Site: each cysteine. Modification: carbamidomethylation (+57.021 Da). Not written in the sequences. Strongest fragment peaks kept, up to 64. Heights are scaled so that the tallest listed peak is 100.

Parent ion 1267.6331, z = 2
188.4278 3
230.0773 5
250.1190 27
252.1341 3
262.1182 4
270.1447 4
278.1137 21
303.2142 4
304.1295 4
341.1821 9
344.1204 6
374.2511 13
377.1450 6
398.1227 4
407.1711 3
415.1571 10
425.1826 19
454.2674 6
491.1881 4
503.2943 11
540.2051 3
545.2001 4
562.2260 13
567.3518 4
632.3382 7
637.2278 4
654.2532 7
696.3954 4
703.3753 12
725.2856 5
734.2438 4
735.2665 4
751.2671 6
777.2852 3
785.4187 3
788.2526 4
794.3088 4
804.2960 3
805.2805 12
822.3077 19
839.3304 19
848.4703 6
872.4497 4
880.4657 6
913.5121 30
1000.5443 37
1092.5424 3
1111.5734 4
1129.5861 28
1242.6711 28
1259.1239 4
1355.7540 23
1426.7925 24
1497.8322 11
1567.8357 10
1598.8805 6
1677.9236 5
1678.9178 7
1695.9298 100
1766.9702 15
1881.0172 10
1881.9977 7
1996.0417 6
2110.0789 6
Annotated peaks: 303.2142 [y2 +RK], 374.2511 [y3 +A], 503.2943 [y4 +E], 632.3382 [y5 +E], 703.3753 [y6 +A], 913.5121 [y8 +PI], 1000.5443 [y9 +S], 1129.5861 [y10 +E], 1242.6711 [y11 +L], 1355.7540 [y12 +L], 1426.7925 [y13 +A], 1497.8322 [y14 +A], 1598.8805 [y15 +T], 1695.9298 [y16 +P], 848.4703 [y16^2], 1766.9702 [y17 +A], 1881.0172 [y18 +N], 1996.0417 [y19 +D], 2110.0789 [y20 +N], 278.1137 [b2 +NY], 425.1826 [b3 +F], 654.2532 [b5 +ND], 839.3304 [b7 +NA], 1111.5734 [y10-H2O], 1677.9236 [y16-H2O], 1678.9178 [y16-NH3], 407.1711 [b3-H2O], 637.2278 [b5-NH3], 751.2671 [b6-NH3], 822.3077 [b7-NH3], 250.1190 [a2], 1259.1239 [precursor-NH3^2], 230.0773 [int. ND], 252.1341 [int. APT-H2O], 262.1182 [int. FN], 270.1447 [int. APT], 341.1821 [int. APTA], 344.1204 [int. NDN], 377.1450 [int. FND], 415.1571 [int. NDNA], 454.2674 [int. PTAAL], 491.1881 [int. FNDN], 567.3518 [int. PTAALL]
Candidate: NYFNDNAPTAALLESPIAEEARK
How sure: firm, 99%
Precursor mass error: +2.7 ppm
Matched intensity: 84%
Bonds covered: 19 of 22
From protein: Reticulon-like protein (ret-1, G5EDI2)
Species: Caenorhabditis elegans
Observed mass: 2533.252 Da

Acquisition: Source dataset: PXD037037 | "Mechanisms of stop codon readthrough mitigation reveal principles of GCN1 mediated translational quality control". Species listed for the study: Caenorhabditis elegans and Homo sapiens. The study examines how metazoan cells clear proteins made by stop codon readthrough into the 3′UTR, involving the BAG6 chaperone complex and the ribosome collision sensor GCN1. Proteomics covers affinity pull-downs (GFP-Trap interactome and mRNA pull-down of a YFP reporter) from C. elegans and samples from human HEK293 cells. Enzymatic digestion was performed using trypsin. Fragmentation by HCD; spectra measured on Q Exactive HF.